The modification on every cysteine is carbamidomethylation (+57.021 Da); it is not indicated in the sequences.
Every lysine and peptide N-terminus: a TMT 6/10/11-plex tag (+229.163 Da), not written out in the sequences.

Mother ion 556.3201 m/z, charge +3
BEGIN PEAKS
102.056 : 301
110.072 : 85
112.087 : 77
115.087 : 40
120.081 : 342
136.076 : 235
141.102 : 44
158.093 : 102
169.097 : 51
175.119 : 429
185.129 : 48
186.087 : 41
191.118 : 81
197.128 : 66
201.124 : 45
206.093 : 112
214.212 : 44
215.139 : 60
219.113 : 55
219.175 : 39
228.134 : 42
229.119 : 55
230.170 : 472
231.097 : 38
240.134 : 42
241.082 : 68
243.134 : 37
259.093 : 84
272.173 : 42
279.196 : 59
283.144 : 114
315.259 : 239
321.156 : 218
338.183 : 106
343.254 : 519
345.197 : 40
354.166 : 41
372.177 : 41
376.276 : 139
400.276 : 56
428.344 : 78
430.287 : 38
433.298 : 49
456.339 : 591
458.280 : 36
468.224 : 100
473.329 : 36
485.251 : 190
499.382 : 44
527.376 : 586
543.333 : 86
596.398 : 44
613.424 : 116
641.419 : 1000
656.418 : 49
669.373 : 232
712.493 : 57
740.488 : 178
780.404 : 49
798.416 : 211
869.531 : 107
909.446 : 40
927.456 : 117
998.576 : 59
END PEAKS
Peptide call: IIANVEEIAFYR
Probability: 99%
Modifications: only the fixed ones
Precursor error: +5.5 ppm
Intensity explained: 85%
Bond coverage: 10 of 11
Source protein: ATP-binding cassette sub-family D member 2 (Abcd2, Q61285)
Location: 299-310
Organism: Mus musculus
Precursor neutral mass: 1665.938 Da
Order not shown by the fragments: I8-A9
Fragment assignments:
E immonium 102.056
R-NH3 immonium 112.087
F immonium 120.081
Y immonium 136.076
y1-NH3+ 158.093
y1+ 175.119
int(IA) 185.129
int(AN) 186.087
int(AF-CO) 191.118
int(VE-CO) 201.124
int(EI-CO) 215.139
int(AF) 219.113
int(VE) 229.119
tag ion 230.170
int(EE-CO) 231.097
int(EE-H2O) 241.082
int(EI) 243.134
int(EE) 259.093
a1+ 315.259
y2-NH3+ 321.156
y2+ 338.183
b1+ 343.254
int(EEI-H2O) 354.166
int(EEI) 372.177
a2+ 428.344
b2+ 456.339
y3-NH3+ 468.224
y3+ 485.251
a3+ 499.382
b3+ 527.376
a4+ 613.424
b4+ 641.419
y5+ 669.373
a5+ 712.493
b5+ 740.488
y6-H2O+ 780.404
y6+ 798.416
b6+ 869.531
y7-H2O+ 909.446
y7+ 927.456
b7+ 998.576

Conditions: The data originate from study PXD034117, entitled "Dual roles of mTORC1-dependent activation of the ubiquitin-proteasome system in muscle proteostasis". Sample source (organism): Mus musculus. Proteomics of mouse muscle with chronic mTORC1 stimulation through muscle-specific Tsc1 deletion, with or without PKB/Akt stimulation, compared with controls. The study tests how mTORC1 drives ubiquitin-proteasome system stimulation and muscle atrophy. Sample conditions: material: skeletal muscle. The proteins were cleaved with trypsin. Measured on Q Exactive HF.